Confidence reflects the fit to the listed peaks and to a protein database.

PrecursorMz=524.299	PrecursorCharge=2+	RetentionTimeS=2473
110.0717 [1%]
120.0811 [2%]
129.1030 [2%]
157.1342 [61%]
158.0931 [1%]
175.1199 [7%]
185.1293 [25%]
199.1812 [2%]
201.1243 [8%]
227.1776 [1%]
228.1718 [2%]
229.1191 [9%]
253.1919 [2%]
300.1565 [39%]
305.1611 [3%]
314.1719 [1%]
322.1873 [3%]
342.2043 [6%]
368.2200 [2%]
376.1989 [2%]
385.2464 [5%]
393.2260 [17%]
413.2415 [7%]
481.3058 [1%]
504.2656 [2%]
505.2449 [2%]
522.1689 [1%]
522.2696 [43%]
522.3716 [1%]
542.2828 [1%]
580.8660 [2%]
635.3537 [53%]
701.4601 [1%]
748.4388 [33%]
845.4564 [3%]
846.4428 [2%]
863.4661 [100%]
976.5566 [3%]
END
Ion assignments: {"175.1199": "y(1) +R", "322.1873": "y(2) +F", "393.2260": "y(3) +A", "522.2696": "y(4) +E", "635.3537": "y(5) +L", "748.4388": "y(6) +L", "863.4661": "y(7) +D", "976.5566": "y(8) +L", "185.1293": "b(2) +AL", "300.1565": "b(3) +D", "413.2415": "b(4) +L", "158.0931": "y(1)-NH3", "305.1611": "y(2)-NH3", "376.1989": "y(3)-NH3", "505.2449": "y(4)-NH3", "845.4564": "y(7)-H2O", "846.4428": "y(7)-NH3", "157.1342": "a(2)", "385.2464": "a(4)", "199.1812": "internal-LL-CO", "201.1243": "internal-LD-CO", "227.1776": "internal-LL", "229.1191": "internal-LD", "314.1719": "internal-LEA", "342.2043": "internal-LDL", "120.0811": "imm(F)"}
Candidates: {"ALDLLEAFR": "high"}
PTMs: none
Intensity explained: 96%
Bonds covered: 8 of 8
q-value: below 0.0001
Protein match: CBS/transporter associated domain protein (DVU_2148, Q72A49)
Location: 297-305
Species: Nitratidesulfovibrio vulgaris
Neutral mass: 1046.583 Da

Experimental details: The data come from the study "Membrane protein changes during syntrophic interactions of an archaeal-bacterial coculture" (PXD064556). The study covers Nitratidesulfovibrio vulgaris str. Hildenborough and Methanococcus maripaludis S2. Recorded for this sample: material: whole cells; medium: CCMA medium, anaerobic, 37 °C; time: stationary phase. Proteolytic enzyme: trypsin. Fragmentation was carried out by HCD, with Orbitrap Exploris 480 as the instrument.